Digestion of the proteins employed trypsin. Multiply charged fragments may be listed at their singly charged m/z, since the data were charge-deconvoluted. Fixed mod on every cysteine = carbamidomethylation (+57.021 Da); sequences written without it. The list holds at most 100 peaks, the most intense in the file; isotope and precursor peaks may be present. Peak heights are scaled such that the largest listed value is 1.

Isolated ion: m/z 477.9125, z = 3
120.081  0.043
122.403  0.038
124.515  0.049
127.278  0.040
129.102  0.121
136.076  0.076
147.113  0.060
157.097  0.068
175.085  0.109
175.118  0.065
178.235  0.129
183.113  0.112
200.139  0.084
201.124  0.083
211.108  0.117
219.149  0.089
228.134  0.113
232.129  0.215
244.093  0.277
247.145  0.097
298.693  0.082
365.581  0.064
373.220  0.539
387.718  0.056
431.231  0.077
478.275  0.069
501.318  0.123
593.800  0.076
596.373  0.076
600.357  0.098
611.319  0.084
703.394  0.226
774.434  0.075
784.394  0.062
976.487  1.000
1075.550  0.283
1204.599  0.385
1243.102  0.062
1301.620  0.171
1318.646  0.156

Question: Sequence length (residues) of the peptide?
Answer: The peptide is 12 residues long.

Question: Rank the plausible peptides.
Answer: LNEVDSAW(+15.99)KPTR, probability 90%

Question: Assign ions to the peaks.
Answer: y1 (175.12), a2 (200.14), b2-NH3 (211.11), b2 (228.13), NE internal (244.09), y3 (373.22), y6++ (387.72), y7++ (431.23), y4 (501.32), y10-H2O++ (593.80), y5 (703.39), y6 (774.43), y8 (976.49), y9 (1075.55), y10 (1204.60), y11-NH3 (1301.62), y11 (1318.65)